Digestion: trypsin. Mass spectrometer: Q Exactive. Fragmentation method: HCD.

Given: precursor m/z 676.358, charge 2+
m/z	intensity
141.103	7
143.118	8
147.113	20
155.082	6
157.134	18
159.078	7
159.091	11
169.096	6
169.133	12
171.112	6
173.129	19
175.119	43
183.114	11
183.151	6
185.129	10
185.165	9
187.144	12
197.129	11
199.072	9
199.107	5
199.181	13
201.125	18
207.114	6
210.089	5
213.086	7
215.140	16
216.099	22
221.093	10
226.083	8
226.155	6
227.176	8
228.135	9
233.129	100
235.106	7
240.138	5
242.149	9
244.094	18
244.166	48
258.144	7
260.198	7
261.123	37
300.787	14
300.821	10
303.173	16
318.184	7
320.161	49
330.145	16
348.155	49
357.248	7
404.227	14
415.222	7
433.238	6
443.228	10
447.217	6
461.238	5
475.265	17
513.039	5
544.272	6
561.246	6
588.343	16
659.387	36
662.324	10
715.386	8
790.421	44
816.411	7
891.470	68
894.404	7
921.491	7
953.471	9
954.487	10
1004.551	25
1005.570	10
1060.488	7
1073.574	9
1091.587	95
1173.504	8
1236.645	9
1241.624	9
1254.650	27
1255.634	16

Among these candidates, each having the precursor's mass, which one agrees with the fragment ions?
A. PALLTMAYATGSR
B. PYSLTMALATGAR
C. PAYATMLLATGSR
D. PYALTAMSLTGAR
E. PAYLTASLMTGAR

Option B: PYSLTMALATGAR.

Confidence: very high, 99%
Peak assignments: y1 = 175.119, y3 = 303.173, y4 = 404.227, y5 = 475.265, y6 = 588.343, y7 = 659.387, y8 = 790.421, y9 = 891.470, y10 = 1004.551, y11 = 1091.587, y12 = 1254.650, b2 = 261.123, b3 = 348.155, b4 = 461.238, y11-H2O = 1073.574, y12-H2O = 1236.645, b3-H2O = 330.145, b4-H2O = 443.228, b5-H2O = 544.272, a2 = 233.129, a3 = 320.161, int AL-CO = 157.134, int TG = 159.078, int SL-CO = 173.129, int SL-H2O = 183.114, int AL = 185.129, int LT-CO = 187.144, int LT-H2O = 197.129, int SL = 201.125, int LT = 215.140